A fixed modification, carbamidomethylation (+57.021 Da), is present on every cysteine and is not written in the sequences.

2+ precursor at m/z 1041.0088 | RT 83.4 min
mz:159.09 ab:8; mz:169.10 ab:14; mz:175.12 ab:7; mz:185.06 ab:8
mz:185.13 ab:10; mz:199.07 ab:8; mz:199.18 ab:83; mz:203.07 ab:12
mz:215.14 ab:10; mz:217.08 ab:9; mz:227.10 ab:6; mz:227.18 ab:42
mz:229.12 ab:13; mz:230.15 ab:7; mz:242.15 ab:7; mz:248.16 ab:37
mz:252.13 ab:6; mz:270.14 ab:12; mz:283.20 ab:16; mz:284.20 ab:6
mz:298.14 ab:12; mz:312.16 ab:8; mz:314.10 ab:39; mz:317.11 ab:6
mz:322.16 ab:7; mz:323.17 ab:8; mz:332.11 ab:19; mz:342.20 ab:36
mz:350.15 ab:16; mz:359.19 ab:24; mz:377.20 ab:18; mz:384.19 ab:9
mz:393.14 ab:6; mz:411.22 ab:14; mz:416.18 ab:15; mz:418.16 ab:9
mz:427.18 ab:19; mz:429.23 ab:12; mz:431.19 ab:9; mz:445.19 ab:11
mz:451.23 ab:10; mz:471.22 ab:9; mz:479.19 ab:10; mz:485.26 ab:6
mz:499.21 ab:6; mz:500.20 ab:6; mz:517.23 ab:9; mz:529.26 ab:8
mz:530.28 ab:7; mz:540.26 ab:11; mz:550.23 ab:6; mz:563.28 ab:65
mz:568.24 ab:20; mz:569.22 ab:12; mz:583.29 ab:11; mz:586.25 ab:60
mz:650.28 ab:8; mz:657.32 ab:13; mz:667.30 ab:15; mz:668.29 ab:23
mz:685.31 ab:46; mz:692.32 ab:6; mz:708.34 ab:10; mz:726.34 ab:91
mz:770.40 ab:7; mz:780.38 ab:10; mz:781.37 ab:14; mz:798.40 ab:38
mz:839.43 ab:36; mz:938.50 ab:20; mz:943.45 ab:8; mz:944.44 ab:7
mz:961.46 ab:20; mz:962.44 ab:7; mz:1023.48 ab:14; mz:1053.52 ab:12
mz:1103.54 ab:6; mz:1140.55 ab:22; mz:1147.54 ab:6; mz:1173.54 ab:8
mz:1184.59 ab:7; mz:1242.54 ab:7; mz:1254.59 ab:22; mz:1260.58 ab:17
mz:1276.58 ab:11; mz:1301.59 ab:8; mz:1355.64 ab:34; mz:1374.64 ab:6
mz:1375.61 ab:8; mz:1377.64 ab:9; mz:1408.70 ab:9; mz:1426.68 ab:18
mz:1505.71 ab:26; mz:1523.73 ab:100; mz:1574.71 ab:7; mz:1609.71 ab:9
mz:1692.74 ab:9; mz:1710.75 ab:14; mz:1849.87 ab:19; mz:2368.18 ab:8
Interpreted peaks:
159.09: W immonium
169.10: internal-PA
185.06: internal-DS-H2O
199.07: internal-SE-H2O
199.18: a2
203.07: internal-DS
217.08: internal-SE
227.10: internal-EP
227.18: b2
229.12: internal-ID
230.15: y2-H2O
248.16: y2
252.13: internal-PAT-H2O
270.14: internal-PAT
298.14: internal-EPA
314.10: internal-DSE-H2O
317.11: internal-NSD
322.16: internal-YW-CO
332.11: internal-DSE
342.20: b3
350.15: internal-YW
359.19: y3-H2O
377.20: y3
384.19: internal-PATN
411.22: b4-H2O
416.18: internal-NSDV
418.16: internal-TNSD
429.23: b4
445.19: internal-IDSE
471.22: internal-PATNS
479.19: internal-YWE
540.26: b5-H2O
563.28: y4
586.25: internal-PATNSD
708.34: y5-H2O
726.34: y5
839.43: y6
938.50: y7
1053.52: y8
1140.55: y9
1254.59: y10
1355.64: y11
1426.68: y12
1505.71: y13-H2O
1523.73: y13
Top hit: LIDSEPATNSDVIYWETK
P(correct): 99%
Formula: C93H141N21O33; Theoretical neutral mass: 2080.0001 Da; Error: +1.4 ppm; Share of listed intensity explained: 63%; Bonds covered: 15 of 17; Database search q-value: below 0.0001; Neutral mass: 2080.003 Da; Order not shown by the fragments: T17-K18

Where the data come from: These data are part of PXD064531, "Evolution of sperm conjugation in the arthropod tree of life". Spermatostyles microdissected from seminal vesicles, sperm removed, solubilised in Laemmli buffer, separated by SDS-PAGE into 4 slices, in-gel trypsin digestion; nanoLC C18 90 min gradient on Orbitrap Fusion Lumos, data-dependent top-20 CID MS/MS. Sample details: organism: Cuerna striata; material: spermatostyles (pooled from several males); extract: SDS-PAGE gel slice, in-gel tryptic digest; fraction: gel slice 3. Proteolysis: trypsin. Source instrument: Orbitrap Fusion Lumos.